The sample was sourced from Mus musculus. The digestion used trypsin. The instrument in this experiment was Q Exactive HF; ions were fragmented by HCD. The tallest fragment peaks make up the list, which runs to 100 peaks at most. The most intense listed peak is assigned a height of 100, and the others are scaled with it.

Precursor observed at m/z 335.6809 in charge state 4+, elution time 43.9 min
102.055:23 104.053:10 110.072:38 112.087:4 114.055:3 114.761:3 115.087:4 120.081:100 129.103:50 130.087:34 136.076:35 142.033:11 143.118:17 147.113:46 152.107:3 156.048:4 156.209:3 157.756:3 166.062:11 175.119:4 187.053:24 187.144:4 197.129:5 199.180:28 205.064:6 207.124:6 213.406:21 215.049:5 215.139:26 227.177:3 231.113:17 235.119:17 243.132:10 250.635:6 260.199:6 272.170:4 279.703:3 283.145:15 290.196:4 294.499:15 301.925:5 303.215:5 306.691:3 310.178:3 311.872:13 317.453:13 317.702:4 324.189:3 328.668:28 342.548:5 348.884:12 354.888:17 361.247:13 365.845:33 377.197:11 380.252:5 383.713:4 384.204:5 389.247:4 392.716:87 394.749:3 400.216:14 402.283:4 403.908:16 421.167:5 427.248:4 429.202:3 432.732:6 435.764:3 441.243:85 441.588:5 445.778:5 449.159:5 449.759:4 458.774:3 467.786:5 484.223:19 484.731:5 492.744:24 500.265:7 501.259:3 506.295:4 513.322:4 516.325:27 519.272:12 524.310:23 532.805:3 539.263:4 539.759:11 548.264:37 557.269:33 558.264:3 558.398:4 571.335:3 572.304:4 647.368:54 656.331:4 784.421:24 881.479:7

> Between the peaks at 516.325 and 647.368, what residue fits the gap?
That is a gap of 131.043, so it matches methionine (M) (residue mass 131.040).

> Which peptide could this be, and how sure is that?
1. LLECPHMNVRK, secure, 99%

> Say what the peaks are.
imm E at 102.055, imm M at 104.053, imm H at 110.072, imm R-NH3 at 112.087, y1-H2O at 129.103, y1-NH3 at 130.087, y1 at 147.113, a2 at 199.180, internal-PH-CO at 207.124, b2 at 227.177, internal-PH at 235.119, y7 3+ at 294.499, y2 at 303.215, y5 2+ at 324.189, y6-NH3 2+ at 384.204, y6 2+ at 392.716, y3 at 402.283, y7-NH3 2+ at 432.732, y7 2+ at 441.243, y8 2+ at 492.744, internal-MNVR at 501.259, y4 at 516.325, y9-H2O 2+ at 548.264, y9 2+ at 557.269, y5 at 647.368, y6 at 784.421, y7 at 881.479

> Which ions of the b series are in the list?
b2.